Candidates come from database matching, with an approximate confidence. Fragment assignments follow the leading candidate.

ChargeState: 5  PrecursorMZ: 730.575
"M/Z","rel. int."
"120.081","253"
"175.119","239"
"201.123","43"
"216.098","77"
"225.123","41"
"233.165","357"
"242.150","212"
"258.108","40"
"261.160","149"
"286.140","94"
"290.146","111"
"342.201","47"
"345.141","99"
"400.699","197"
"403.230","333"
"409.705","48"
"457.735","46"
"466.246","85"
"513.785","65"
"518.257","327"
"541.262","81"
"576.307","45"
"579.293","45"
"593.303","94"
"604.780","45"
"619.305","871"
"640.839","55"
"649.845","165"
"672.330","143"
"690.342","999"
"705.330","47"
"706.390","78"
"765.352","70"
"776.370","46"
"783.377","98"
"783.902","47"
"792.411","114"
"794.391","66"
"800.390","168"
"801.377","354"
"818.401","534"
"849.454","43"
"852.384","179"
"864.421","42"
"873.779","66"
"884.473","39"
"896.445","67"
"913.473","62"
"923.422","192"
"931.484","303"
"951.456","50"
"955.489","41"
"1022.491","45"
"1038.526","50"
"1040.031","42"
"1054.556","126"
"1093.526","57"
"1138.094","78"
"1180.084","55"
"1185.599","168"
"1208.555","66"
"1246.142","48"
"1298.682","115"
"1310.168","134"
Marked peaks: 120.081 -> F immonium; 175.119 -> y1; 216.098 -> SQ internal; 233.165 -> a2; 242.150 -> LQ internal; 258.108 -> QE internal; 261.160 -> b2; 286.140 -> LDG internal; 290.146 -> y2; 342.201 -> LLD internal; 345.141 -> SQE internal; 400.699 -> y7-H2O++; 403.230 -> y3; 409.705 -> y7++; 457.735 -> y8-NH3++; 466.246 -> y8++; 518.257 -> y4; 541.262 -> PVSQE internal; 576.307 -> b5; 593.303 -> b10++; 619.305 -> y5; 640.839 -> b11-H2O++; 649.845 -> b11++; 672.330 -> y6-H2O; 690.342 -> y6; 706.390 -> b12++; 792.411 -> b14++; 800.390 -> y7-H2O; 801.377 -> y7-NH3; 818.401 -> y7; 873.779 -> b24+++; 884.473 -> b16++; 913.473 -> y8-H2O; 931.484 -> y8; 955.489 -> b8; 1040.031 -> b19++; 1054.556 -> b9; 1138.094 -> b21++; 1185.599 -> b10; 1298.682 -> b11; 1310.168 -> b24++
Best match: FLTDVLHEVMLLDGLASSHPVSQEVLQATDIDR (firm)
Modified residues: none; Molecular formula: C160H258N42O53S; Taxon: Homo sapiens; Neutral mass: 3647.839 Da; Residues whose order the peaks leave open: F1-L2, T3-V5, L6-E8, D13-G14, L15-A16, S17-H19, P20-V21, S22-E24

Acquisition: organism=Homo sapiens. Cleaved with trypsin. Acquired with HCD fragmentation.